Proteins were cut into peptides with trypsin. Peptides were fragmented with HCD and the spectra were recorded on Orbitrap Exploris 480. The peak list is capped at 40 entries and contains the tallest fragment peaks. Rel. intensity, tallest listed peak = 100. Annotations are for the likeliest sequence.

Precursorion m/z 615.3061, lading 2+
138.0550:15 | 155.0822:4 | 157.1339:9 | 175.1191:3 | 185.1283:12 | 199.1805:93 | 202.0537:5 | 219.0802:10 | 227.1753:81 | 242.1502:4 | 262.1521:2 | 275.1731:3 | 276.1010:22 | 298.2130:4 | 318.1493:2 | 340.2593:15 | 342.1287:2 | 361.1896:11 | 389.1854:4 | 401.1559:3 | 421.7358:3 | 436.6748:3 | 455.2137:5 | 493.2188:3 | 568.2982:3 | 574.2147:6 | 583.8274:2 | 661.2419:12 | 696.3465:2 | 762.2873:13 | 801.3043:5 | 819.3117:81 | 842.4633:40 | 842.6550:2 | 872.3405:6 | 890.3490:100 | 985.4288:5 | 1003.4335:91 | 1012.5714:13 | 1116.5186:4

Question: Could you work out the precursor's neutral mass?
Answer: A neutral mass of 1228.598 Da follows from (m/z − 1.00728) × 2.

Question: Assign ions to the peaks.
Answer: [(175.1191, "y1 +R"), (262.1521, "y2 +S"), (574.2147, "y4 +C(+45.99)Y"), (661.2419, "y5 +S"), (762.2873, "y6 +T"), (819.3117, "y7 +G"), (890.3490, "y8 +A"), (1003.4335, "y9 +I"), (1116.5186, "y10 +I"), (227.1753, "b2 +LI"), (340.2593, "b3 +I"), (801.3043, "y7-H2O"), (401.1559, "y7-H2O++"), (872.3405, "y8-H2O"), (436.6748, "y8-H2O++"), (985.4288, "y9-H2O"), (493.2188, "y9-H2O++"), (199.1805, "a2"), (157.1339, "internal-IA-CO"), (185.1283, "internal-IA"), (242.1502, "internal-IAG"), (298.2130, "internal-IIA")]

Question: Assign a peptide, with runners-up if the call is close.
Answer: LIIAGTSC(+45.99)YSR
Estimated confidence: 99%
Likely interfering peptide: AM(+15.99)GLPEDLIQK, 2+, precursor 615.83. Ions: b2 219.0802, y2 275.1731, b3 276.1010, b4 389.1854, y7 842.4633, y9 1012.5714